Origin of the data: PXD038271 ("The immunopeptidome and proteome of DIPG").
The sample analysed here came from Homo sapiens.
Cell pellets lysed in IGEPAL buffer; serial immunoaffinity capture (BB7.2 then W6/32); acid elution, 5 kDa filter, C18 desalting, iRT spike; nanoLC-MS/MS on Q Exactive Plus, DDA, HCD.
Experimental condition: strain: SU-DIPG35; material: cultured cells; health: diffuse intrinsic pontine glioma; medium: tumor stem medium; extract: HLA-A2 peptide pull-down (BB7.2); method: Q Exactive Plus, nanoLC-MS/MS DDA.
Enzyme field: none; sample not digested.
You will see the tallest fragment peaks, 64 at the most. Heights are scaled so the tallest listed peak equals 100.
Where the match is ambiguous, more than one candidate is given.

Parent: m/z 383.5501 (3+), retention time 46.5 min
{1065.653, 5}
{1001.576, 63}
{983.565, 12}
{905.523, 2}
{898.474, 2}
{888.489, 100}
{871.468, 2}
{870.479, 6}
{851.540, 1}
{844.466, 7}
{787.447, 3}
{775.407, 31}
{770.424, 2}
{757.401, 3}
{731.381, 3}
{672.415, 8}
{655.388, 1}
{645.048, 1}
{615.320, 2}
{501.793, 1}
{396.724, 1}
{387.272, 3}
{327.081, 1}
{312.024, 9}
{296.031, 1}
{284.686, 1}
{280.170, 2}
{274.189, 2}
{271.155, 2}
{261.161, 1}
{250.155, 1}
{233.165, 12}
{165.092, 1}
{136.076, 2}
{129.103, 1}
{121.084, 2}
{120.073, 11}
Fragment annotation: 387.272: y(3); 672.415: y(5); 787.447: y(6); 888.489: y(7); 1001.576: y(8); 261.161: b(2); 655.388: y(5)-NH3; 770.424: y(6)-NH3; 870.479: y(7)-H2O; 871.468: y(7)-NH3; 983.565: y(8)-H2O; 615.320: b(5)-H2O; 233.165: a(2)
Assignment: FLTDREVRL
Est. probability: 99%
Other contenders: n/a
Modified residues: none
Theoretical neutral mass: 1147.6350 Da
Matched intensity: 69%
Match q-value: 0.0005